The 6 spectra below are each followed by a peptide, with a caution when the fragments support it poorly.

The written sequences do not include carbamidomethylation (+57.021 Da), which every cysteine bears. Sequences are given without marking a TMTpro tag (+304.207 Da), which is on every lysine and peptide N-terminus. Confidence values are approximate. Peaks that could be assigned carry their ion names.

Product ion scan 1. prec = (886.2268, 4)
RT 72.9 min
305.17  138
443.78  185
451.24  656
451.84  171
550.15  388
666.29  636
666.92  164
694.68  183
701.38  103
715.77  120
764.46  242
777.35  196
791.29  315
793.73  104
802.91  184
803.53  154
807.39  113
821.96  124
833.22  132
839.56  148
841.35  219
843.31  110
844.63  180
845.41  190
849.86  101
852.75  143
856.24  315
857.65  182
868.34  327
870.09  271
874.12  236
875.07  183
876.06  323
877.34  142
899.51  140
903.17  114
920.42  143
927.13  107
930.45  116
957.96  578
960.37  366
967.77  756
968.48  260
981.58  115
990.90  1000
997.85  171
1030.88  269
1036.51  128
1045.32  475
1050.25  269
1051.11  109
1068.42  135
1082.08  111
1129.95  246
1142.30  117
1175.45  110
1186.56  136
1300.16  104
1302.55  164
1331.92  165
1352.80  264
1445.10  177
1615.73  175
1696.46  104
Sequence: unknown

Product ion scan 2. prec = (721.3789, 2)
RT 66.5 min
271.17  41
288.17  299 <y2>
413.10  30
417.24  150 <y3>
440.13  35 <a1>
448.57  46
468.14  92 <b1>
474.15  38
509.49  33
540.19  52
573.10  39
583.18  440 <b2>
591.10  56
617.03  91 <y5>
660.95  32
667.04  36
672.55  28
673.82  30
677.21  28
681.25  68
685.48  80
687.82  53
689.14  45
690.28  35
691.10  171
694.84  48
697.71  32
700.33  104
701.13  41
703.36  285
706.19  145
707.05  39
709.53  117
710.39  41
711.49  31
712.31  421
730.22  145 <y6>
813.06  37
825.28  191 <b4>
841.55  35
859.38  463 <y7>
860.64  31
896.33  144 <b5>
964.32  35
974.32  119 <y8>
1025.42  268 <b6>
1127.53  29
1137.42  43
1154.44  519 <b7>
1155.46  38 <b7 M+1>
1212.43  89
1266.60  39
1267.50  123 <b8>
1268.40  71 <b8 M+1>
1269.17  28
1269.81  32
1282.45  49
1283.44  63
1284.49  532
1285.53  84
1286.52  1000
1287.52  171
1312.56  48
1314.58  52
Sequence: YDEIAEELR
Confidence: firm, 99%
Molecular formula: C57[13C]7H101N13[15N]2O22; Calculated mass: 1440.7421 Da; Mass error: +0.8 ppm; Intensity explained: 41%; Order taken from the database: none

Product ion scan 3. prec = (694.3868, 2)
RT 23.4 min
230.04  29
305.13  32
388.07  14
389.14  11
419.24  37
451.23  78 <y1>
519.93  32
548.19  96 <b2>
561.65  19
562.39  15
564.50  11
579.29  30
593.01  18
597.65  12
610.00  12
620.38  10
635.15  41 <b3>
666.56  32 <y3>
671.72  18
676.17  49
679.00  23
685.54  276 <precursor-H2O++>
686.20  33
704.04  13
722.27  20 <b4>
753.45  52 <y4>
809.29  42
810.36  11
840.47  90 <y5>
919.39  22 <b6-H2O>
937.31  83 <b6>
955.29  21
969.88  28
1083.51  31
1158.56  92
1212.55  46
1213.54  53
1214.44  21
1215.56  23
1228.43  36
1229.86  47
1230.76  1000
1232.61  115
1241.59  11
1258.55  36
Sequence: ENSSQSK
Confidence: speculative, 30%
Other candidates: ENSSSQK - speculative, 10%; other - tentative, 60%
Two adjacent residues could be the other way round.

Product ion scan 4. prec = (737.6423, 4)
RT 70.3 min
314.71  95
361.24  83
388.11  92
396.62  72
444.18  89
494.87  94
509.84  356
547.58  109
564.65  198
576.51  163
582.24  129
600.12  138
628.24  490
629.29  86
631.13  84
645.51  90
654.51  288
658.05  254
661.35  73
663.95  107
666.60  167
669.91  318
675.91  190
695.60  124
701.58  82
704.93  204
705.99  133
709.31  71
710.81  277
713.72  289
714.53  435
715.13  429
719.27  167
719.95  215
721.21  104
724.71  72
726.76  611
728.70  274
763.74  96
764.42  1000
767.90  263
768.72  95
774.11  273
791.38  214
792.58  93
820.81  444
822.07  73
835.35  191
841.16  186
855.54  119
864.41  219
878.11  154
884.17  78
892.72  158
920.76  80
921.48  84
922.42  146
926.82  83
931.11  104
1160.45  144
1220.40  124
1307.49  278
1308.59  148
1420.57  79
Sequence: unknown

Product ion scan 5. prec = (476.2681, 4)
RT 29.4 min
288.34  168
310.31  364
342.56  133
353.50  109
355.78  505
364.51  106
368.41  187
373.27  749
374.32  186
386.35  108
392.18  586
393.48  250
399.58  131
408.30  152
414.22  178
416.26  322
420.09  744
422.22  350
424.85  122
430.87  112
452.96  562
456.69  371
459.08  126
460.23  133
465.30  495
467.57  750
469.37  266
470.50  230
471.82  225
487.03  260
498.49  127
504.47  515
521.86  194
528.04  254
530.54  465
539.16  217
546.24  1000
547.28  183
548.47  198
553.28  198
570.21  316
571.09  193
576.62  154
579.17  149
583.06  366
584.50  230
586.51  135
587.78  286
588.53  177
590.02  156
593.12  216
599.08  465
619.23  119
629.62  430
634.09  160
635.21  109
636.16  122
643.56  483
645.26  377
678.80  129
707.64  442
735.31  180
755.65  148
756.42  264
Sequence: unassigned

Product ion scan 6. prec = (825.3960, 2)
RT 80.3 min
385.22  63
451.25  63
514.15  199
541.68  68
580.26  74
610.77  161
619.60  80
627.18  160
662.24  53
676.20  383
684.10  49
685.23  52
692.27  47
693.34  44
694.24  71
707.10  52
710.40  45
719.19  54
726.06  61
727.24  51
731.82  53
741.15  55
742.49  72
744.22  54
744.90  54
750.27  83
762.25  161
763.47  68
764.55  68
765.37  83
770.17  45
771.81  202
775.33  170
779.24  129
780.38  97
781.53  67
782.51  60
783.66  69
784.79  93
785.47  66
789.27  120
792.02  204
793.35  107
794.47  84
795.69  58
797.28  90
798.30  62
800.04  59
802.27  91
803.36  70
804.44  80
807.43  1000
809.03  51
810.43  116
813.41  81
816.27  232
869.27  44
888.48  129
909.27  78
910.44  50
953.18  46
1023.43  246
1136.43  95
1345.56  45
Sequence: no peptide assigned

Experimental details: The sample was prepared from Homo sapiens. Proteins were cut into peptides with trypsin. Fragmentation was carried out by CID, with Orbitrap Fusion Lumos as the instrument. Fragment tolerance: 0.5 m/z.